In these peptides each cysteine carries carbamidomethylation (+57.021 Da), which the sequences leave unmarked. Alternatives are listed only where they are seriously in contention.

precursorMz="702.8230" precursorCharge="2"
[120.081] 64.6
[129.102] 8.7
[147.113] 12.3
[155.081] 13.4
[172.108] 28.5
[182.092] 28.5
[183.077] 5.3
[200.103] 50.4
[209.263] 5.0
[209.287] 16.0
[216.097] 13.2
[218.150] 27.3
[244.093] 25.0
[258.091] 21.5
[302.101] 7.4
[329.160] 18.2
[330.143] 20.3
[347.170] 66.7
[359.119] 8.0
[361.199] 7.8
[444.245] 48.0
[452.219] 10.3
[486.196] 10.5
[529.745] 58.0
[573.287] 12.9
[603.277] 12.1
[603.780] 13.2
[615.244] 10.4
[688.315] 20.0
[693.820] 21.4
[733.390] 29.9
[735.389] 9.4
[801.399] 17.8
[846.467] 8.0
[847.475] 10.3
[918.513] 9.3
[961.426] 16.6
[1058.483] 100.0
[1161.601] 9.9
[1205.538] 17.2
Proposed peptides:
1. QAFPCIDEPEAK	0.99
Mods: only the fixed ones | Formula: C61H93N15O21S | Calculated mass: 1403.6391 Da | Mass error: -5.5 ppm | Cleavages seen: 8 of 11 | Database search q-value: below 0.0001
Fragment matches:
immonium F: 120.081
y1-H2O: 129.102
y1: 147.113
a2: 172.108
b2-H2O: 182.092
b2-NH3: 183.077
b2: 200.103
y2: 218.150
int PC: 258.091
b3-H2O: 329.160
b3-NH3: 330.143
b3: 347.170
y4: 444.245
y9 2+: 529.745
y5: 573.287
y10 2+: 603.277
y10 2+ isotope: 603.780
int PCIDE: 615.244
y6: 688.315
precursor-H2O 2+: 693.820
y7: 801.399
y9: 1058.483

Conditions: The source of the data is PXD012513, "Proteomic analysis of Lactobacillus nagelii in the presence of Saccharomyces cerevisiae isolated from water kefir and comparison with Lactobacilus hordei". Recorded for this sample: organism: Liquorilactobacillus hordei; strain: TMW 1.1822; material: whole culture cells; treatment: none (single culture); time: 10 hour; medium: water kefir medium. Digestion was done with trypsin. Mass spectrometer Q Exactive HF, fragmentation HCD.